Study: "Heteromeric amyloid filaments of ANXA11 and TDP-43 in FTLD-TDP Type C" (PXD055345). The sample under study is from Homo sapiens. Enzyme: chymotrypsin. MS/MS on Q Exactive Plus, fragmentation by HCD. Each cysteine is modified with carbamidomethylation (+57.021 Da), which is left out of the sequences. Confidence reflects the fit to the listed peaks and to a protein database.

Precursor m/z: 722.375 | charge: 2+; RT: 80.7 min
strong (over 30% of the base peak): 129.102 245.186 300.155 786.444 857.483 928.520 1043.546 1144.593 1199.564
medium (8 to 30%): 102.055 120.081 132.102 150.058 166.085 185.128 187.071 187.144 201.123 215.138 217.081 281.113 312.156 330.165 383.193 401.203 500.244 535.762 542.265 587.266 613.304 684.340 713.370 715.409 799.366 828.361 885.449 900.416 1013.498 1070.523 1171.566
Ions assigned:
  132.102 y1 +L
  245.186 y2 +L
  715.409 y6
  786.444 y7 +A
  857.483 y8 +A
  928.520 y9 +A
  1043.546 y10 +D
  1144.593 y11 +T
  187.071 b2 +AD
  300.155 b3 +L
  401.203 b4 +T
  587.266 b6 +DA
  885.449 b9 +AAR
  500.244 b10^2 +N
  1070.523 b11 +A
  535.762 b11^2
  1199.564 b12 +E
  383.193 b4-H2O
  1171.566 a12
  713.370 p-H2O^2
  187.144 internal LT-CO
  215.138 internal LT
  217.081 internal TD
  312.156 internal DLT-H2O
  330.165 internal DLT
  102.055 E immonium
Putative peptide: ADLTDAAARNAELL (very strong, 99%)
Molecular formula: C60H102N18O23 | Share of listed intensity explained: 74% | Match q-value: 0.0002 | Protein match: Glial fibrillary acidic protein (GFAP, P14136) | Residues: 262-275 | Species: Homo sapiens | Measured neutral mass: 1442.735 Da